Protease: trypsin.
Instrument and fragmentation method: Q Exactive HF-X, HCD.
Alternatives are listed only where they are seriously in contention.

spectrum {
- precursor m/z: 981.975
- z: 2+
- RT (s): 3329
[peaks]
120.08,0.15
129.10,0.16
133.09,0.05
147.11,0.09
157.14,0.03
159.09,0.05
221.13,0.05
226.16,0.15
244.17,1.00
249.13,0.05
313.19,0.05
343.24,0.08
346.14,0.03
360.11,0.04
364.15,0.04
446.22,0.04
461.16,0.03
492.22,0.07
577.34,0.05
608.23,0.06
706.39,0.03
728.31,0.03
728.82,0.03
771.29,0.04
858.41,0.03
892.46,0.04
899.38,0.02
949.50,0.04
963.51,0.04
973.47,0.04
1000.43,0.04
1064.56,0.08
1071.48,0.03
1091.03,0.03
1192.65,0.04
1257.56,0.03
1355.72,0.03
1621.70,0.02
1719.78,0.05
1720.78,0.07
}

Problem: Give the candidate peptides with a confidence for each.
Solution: FTDEDYKTAWESFVPK (confidence 99%)

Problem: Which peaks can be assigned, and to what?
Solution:
  147.11 y1
  244.17 y2
  343.24 y3
  577.34 y5
  706.39 y6
  892.46 y7
  963.51 y8
  1064.56 y9
  1192.65 y10
  1355.72 y11
  249.13 b2
  364.15 b3
  608.23 b5
  771.29 b6
  899.38 b7
  1000.43 b8
  1071.48 b9
  1257.56 b10
  1719.78 b14
  129.10 y1-H2O
  226.16 y2-H2O
  346.14 b3-H2O
  728.31 b12-H2O^2
  221.13 a2
  360.11 int. DED
  461.16 int. TDED
  120.08 immonium F
  159.09 immonium W
  728.82 b12-H2O^2 iso1
  1720.78 b14 iso1